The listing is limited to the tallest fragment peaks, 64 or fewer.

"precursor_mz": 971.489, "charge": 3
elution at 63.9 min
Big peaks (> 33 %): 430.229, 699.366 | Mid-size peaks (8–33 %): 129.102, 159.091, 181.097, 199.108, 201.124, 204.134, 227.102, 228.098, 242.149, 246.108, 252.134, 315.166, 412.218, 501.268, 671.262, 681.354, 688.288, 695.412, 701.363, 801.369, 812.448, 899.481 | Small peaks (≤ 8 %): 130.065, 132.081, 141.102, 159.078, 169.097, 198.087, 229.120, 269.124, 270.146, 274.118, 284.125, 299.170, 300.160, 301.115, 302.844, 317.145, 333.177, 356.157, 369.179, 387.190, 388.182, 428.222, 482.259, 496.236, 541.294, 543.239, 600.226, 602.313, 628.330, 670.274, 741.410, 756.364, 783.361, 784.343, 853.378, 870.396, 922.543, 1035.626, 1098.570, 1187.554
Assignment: SSAAADNAISIADLQIWSAQSIPTAPEGK (0.99)
Molecular formula: C126H202N34O45
Calculated mass: 2911.4563 Da
Bonds covered: 15 of 28
Order not fixed by the main ion series: S1-A3, D6-A8, S10-D13, L14-S18, A19-Q20, G28-K29
Ions assigned: 204.134 -> y2 | 333.177 -> y3 | 430.229 -> y4 | 501.268 -> y5 | 602.313 -> y6 | 699.366 -> y7 | 812.448 -> y8 | 899.481 -> y9 | 1098.570 -> y11 | 246.108 -> b3 | 317.145 -> b4 | 388.182 -> b5 | 688.288 -> b8 | 801.369 -> b9 | 1187.554 -> b13 | 129.102 -> y1-H2O | 315.166 -> y3-H2O | 412.218 -> y4-H2O | 681.354 -> y7-H2O | 228.098 -> b3-H2O | 600.226 -> b7-NH3 | 670.274 -> b8-H2O | 671.262 -> b8-NH3 | 783.361 -> b9-H2O | 784.343 -> b9-NH3 | 870.396 -> b10-H2O | 141.102 -> int AP-CO | 159.078 -> int SA | 169.097 -> int AP | 181.097 -> int PT-H2O | 199.108 -> int PT | 201.124 -> int IS | 227.102 -> int PE | 229.120 -> int DL | 242.149 -> int LQ | 252.134 -> int PTA-H2O | 270.146 -> int PTA | 274.118 -> int WS | 284.125 -> int PEG | 299.170 -> int NAI | 301.115 -> int ADN | 387.190 -> int SIAD | 496.236 -> int PTAPE | 159.091 -> imm W

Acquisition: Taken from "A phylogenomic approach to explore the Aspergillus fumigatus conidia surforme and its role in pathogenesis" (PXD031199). The sample: material: conidial surface peptides (trypsin shaving); medium: potato dextrose agar. Protease for the digest: trypsin. These spectra were measured on Q Exactive HF.